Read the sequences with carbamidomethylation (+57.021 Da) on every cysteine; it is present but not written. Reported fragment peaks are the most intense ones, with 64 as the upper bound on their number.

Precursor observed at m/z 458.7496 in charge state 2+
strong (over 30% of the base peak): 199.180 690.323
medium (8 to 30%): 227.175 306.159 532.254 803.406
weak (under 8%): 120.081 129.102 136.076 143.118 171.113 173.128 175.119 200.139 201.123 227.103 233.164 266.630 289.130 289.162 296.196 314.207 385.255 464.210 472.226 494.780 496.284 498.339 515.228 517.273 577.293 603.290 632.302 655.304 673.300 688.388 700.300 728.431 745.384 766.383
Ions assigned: y(6) (690.32); a(2) (199.18); y(4) (532.25); y(7) (803.41); y(2) (306.16); b(2) (227.18); y(4)-NH3 (515.23); y(1) (175.12); y(5) (603.29); internal PE (227.10); b(3)-H2O (296.20); b(3) (314.21); internal IS (201.12); y(4)²⁺ (266.63); internal IS-CO (173.13); y(2)-NH3 (289.13); y(6)-NH3 (673.30)
Call: IISAPEMR
Reliability: 0.99
Mods: none
Chemical formula: C39H69N11O12S
Precursor error: -0.2 ppm
Explained intensity: 84%
Bonds covered: 6 of 7
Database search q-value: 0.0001
Observed mass: 915.485 Da
Stretches of unproven order: P5-E6

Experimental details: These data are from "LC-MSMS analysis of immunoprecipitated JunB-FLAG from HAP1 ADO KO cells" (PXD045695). Material from Homo sapiens was analysed. Sample conditions: strain: HAP1; material: cells; genotype: ADO knockout, transfected with JUNB-FLAG plasmid; health: chronic myelogenous leukemia derived cell line; treatment: non-targeting control siRNA; dose: 25 nM siRNA; medium: IMDM; extract: JUNB-FLAG immunoprecipitation (Flag-Trap), Arg-C digest. MS/MS on Orbitrap Eclipse, fragmentation by HCD.